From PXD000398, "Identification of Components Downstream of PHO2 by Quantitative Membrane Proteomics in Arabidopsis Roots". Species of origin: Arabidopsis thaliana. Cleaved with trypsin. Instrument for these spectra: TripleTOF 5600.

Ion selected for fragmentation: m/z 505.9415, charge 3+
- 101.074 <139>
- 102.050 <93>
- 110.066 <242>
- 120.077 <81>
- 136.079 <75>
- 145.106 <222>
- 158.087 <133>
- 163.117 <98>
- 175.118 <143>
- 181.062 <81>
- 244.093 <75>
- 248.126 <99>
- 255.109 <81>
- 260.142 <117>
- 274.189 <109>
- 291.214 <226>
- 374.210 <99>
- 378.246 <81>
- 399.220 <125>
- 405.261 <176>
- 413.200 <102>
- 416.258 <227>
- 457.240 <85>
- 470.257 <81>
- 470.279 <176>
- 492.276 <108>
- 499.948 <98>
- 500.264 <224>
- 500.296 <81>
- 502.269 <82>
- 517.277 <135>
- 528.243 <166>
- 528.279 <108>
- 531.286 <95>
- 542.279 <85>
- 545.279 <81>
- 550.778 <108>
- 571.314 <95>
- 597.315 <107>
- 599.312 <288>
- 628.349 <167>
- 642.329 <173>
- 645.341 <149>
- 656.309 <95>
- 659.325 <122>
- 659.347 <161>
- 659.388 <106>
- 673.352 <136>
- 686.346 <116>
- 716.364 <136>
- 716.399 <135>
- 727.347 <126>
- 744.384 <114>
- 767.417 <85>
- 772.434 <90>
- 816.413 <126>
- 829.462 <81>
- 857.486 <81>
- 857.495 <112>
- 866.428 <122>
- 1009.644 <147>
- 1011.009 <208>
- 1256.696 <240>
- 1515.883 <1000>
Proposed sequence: (itraq4)-DREQALQDQLR (prob. 98%)
PTMs: an iTRAQ 4-plex tag on the N-terminus
Formula: C59[13C]3H106N21[15N]O22
Theoretical neutral mass: 1514.7923 Da
Precursor error: +6.8 ppm
Residues the ladder does not order: D1-E3, Q4-A5, Q9-L10
Annotation: 175.118 y1, 416.258 y3, 500.264 p-NH3(3+), 517.277 a3, 528.243 b3-NH3, 531.286 y4, 542.279 y9-NH3(2+), 545.279 b3, 550.778 b8(2+), 642.329 y5-NH3, 656.309 b4-NH3, 659.347 y5, 727.347 b5-NH3, 744.384 b5, 772.434 y6